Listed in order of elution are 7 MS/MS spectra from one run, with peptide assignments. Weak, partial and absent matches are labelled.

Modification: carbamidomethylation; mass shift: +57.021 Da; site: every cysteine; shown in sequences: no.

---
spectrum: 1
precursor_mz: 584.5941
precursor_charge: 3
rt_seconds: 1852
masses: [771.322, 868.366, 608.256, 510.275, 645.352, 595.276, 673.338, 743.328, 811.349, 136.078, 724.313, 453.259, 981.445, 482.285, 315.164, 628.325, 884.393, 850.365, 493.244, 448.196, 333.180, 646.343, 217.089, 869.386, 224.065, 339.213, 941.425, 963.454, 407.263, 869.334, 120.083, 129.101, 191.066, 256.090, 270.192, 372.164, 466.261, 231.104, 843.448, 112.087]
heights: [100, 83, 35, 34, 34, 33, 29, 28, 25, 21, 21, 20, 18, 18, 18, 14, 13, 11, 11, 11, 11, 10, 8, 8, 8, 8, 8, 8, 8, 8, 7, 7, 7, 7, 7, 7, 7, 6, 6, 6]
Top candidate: RLS[Phospho]NGYLGSEFDEGK [0.99]
Fragment matches: y_3 at 333.180; y_4 at 448.196; y_5 at 595.276; y_6 at 724.313; y_7 at 811.349; y_8 at 868.366; y_9 at 981.445; b_2 at 270.192; b_5 at 608.256; b_6 at 771.322; b_7 at 884.393; b_8 at 941.425; y_1-H2O at 129.101; y_3-H2O at 315.164; y_8-H2O at 850.365; y_9-H2O at 963.454; b_3-H3PO4 at 339.213; b_4-H3PO4 at 453.259; b_5-H3PO4 at 510.275; b_6-H3PO4 at 673.338; b_8-H3PO4 at 843.448; a_6 at 743.328; R-NH3 immonium at 112.087; F immonium at 120.083; Y immonium at 136.078

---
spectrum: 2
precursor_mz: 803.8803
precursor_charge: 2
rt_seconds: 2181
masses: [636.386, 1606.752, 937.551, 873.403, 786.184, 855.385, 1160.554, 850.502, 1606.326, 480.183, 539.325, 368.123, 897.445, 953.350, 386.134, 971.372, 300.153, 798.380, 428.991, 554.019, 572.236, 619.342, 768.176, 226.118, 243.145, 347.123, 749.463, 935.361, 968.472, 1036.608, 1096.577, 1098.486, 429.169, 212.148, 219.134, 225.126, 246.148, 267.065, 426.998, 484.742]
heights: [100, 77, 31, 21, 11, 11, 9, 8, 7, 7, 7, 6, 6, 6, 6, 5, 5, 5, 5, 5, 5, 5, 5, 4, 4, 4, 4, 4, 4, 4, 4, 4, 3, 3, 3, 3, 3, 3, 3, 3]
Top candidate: GGSSDS[Phospho]VSTIPPGLPR [0.40] / GGSS[Phospho]DSVSTIPPGLPR [0.40] / GGS[Phospho]SDSVSTIPPGLPR [0.10]
Fragment matches, assuming the first: y_5 at 539.325; y_6 at 636.386; y_7 at 749.463; y_8 at 850.502; y_9 at 937.551; y_10 at 1036.608; b_10 at 971.372; b_5-H2O at 386.134; b_7-H3PO4 at 572.236; b_10-H3PO4 at 873.403; b_10-H2O at 953.350

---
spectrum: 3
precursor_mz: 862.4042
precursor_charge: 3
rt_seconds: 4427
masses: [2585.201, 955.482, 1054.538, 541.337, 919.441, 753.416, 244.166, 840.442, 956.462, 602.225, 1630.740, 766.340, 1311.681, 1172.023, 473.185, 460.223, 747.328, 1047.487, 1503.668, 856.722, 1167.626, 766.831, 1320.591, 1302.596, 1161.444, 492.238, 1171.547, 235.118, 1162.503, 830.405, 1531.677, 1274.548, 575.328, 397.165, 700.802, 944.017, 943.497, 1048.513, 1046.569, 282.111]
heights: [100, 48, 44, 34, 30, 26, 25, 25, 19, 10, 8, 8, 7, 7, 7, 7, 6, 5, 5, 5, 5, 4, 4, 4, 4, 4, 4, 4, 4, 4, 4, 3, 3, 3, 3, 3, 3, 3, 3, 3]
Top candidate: S[Phospho]GSCVEPHQVLSGIVDSPDPSLPK [0.55] / SGS[Phospho]CVEPHQVLSGIVDSPDPSLPK [0.35]
Fragment matches, assuming the first: y_2 at 244.166; y_5 at 541.337; y_7 at 753.416; y_8 at 840.442; y_9 at 955.482; y_10 at 1054.538; y_11 at 1167.626; y_13 at 1311.681; y_18++ at 943.497; b_10 at 1161.444; b_11 at 1274.548; b_14 at 1531.677; b_14++ at 766.340; b_15 at 1630.740; b_5-H3PO4 at 473.185; b_6-H3PO4 at 602.225; b_13-H3PO4 at 1320.591; b_22-H2O++ at 1162.503; a_14 at 1503.668; prec-NH3+++ at 856.722; prec at 2585.201; int(PH) at 235.118; int(PHQVL) at 575.328

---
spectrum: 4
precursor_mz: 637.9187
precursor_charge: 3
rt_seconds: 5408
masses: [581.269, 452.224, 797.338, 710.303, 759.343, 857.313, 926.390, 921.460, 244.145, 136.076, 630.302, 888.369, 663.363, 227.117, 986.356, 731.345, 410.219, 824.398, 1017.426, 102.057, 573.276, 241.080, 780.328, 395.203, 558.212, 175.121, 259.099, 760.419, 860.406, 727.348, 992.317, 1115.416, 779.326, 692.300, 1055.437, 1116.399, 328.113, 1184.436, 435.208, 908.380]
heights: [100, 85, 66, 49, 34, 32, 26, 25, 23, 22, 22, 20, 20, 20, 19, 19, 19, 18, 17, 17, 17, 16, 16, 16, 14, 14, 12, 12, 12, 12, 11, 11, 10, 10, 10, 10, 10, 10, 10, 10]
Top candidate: SRPS[Phospho]YGEEESEEGGYR [0.90] / S[Phospho]RPSYGEEESEEGGYR [0.10]
Fragment matches, assuming the first: y_1 at 175.121; y_3 at 395.203; y_4 at 452.224; y_5 at 581.269; y_6 at 710.303; y_7 at 797.338; y_8 at 926.390; y_9 at 1055.437; b_7 at 857.313; b_8 at 986.356; b_9 at 1115.416; b_9++ at 558.212; y_6-H2O at 692.300; y_7-H2O at 779.326; y_7-NH3 at 780.328; y_8-H2O at 908.380; b_2-NH3 at 227.117; b_4-H3PO4 at 410.219; b_5-H3PO4 at 573.276; b_6-H3PO4 at 630.302; b_7-H3PO4 at 759.343; b_8-H3PO4 at 888.369; b_9-H3PO4 at 1017.426; b_10-H2O at 1184.436; Y immonium at 136.076

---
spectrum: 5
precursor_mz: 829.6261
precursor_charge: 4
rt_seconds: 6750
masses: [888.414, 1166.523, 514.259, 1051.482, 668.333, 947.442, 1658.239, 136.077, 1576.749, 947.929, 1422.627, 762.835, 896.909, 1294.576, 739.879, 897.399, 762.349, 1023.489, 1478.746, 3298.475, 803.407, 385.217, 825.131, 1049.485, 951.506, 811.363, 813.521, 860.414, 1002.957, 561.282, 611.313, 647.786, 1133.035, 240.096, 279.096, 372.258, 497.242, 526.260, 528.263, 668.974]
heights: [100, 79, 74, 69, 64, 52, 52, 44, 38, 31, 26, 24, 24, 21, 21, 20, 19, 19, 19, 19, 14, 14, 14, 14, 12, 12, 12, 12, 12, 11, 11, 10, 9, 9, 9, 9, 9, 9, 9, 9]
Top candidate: RVEEPGYGYDQQTSEPTSLESGTQHS[Phospho]PKK [0.70] / RVEEPGYGYDQQTSEPTSLES[Phospho]GTQHSPKK [0.10] / RVEEPGYGYDQQTSEPTSLESGT[Phospho]QHSPKK [0.05]
Fragment matches, assuming the first: y_3 at 372.258; y_9 at 1049.485; y_14 at 1576.749; y_14+++ at 526.260; y_16++ at 896.909; y_17++ at 947.442; b_3 at 385.217; b_4 at 514.259; b_5 at 611.313; b_6 at 668.333; b_8 at 888.414; b_9 at 1051.482; b_10 at 1166.523; b_11 at 1294.576; b_11++ at 647.786; b_12 at 1422.627; b_13++ at 762.349; y_9-H3PO4 at 951.506; y_14-H3PO4 at 1478.746; y_14-H3PO4++ at 739.879; y_18-NH3++ at 1002.957; b_4-NH3 at 497.242; a_9 at 1023.489; prec-H2O++++ at 825.131; prec++ at 1658.239; int(YD) at 279.096; int(PTSLE) at 528.263; Y immonium at 136.077

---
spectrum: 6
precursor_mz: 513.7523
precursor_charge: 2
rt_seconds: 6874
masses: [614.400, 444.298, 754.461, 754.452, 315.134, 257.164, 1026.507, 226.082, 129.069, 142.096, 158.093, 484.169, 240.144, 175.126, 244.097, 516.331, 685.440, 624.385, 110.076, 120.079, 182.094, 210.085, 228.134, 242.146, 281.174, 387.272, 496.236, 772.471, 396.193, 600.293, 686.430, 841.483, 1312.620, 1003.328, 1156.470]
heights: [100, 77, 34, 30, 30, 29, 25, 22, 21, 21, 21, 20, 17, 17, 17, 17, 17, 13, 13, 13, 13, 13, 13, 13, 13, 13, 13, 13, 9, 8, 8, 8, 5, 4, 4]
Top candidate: SS[Phospho]SAVAGLVR [0.50] / S[Phospho]SSAVAGLVR [0.35] / SSS[Phospho]AVAGLVR [0.15]
Fragment matches, assuming the first: y_3 at 387.272; y_4 at 444.298; y_6 at 614.400; y_7 at 685.440; y_8 at 772.471; y_1-NH3 at 158.093; y_2-NH3 at 257.164; y_8-H2O at 754.461; y_9-H3PO4 at 841.483; b_3-H3PO4 at 244.097; b_4-H3PO4 at 315.134; prec at 1026.507; int(VAG) at 228.134

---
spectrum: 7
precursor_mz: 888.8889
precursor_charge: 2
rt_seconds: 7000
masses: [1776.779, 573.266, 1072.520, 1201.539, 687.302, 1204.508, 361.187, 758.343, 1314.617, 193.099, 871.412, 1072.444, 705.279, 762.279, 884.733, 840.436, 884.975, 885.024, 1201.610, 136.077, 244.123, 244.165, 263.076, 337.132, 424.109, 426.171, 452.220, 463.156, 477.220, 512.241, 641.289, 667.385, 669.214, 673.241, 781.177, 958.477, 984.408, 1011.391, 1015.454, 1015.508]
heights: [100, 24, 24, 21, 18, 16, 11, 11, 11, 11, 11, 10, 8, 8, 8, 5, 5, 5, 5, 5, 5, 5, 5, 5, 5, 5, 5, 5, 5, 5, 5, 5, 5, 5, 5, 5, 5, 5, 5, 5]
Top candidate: DM[Oxidation]AELEGGSIANPDEGR [0.99]
Fragment matches: y_3 at 361.187; y_5 at 573.266; y_6 at 687.302; y_7 at 758.343; y_8 at 871.412; y_9 at 958.477; y_11 at 1072.520; y_12 at 1201.539; y_13 at 1314.617; b_4 at 463.156; b_6 at 705.279; b_12 at 1204.508; b_11-H2O at 1072.444; prec at 1776.779

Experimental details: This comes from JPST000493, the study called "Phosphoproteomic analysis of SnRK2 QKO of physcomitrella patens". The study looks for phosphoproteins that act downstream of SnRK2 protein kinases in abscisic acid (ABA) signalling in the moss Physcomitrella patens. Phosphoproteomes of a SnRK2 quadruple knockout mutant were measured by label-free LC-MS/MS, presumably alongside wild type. Experimental condition: organism: Physcomitrella patens. Digest: trypsin. The instrument used was TripleTOF 5600.